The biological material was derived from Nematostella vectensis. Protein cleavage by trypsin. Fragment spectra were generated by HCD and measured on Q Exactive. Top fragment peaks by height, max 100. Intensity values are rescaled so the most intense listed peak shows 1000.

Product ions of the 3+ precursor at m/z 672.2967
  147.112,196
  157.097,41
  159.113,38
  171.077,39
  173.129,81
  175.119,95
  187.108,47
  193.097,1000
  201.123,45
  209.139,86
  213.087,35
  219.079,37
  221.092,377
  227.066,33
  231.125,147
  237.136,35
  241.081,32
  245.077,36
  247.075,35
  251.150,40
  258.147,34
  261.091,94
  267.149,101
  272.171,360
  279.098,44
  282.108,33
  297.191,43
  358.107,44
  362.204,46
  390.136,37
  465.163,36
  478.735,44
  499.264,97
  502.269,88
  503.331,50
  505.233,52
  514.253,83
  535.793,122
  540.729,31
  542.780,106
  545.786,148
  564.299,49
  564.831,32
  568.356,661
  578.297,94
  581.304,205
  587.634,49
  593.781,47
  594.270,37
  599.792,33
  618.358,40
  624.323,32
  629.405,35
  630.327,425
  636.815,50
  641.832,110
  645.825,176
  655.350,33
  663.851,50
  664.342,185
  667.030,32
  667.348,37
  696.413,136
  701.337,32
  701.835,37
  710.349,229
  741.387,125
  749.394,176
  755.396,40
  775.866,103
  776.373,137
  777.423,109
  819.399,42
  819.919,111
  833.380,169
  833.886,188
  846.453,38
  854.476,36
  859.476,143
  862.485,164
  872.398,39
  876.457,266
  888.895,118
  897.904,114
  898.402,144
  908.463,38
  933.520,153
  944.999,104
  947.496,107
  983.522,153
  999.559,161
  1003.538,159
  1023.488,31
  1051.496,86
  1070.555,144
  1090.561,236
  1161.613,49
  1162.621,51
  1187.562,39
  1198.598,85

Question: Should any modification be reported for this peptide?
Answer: Negative.

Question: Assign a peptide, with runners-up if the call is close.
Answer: GYEDMEEASGSYQPAKPR
Confidence: 0.99

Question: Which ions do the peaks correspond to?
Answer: 193.097 a2, 568.356 y5, 221.092 b2, 272.171 y2, 1090.561 y10, 710.349 y13++, 581.304 y11++, 833.886 y15++ iso1, 645.825 y12++, 833.380 y15++, 1003.538 y9, 545.786 y10++, 898.402 y16++ iso1, 859.476 y7, 776.373 y14++ iso1, 696.413 y6, 888.895 y16-H2O++, 897.904 y16++, 775.866 y14++, 175.119 y1, 261.091 internal ME, 502.269 y9++, 1162.621 y11 iso1, 636.815 y12-H2O++, 1161.613 y11, 297.191 internal PAK, 390.136 internal MEE, 219.079 internal DM-CO, 701.835 y13-NH3++, 465.163 b4, 245.077 internal ED, 247.075 internal DM, 227.066 internal ED-H2O, 701.337 y13-H2O++

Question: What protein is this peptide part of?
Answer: SH3 domain-containing protein (NEMVEDRAFT_v1g79346, A7RF47), residues 320 to 337.

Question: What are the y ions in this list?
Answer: y1, y2, y5, y6, y7, y9, y10, y11, y12, y13, y14, y15 and y16.

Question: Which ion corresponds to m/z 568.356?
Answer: m/z 568.356 is assigned as y5, that is, the last 5 residues (PAKPR), charge 1+.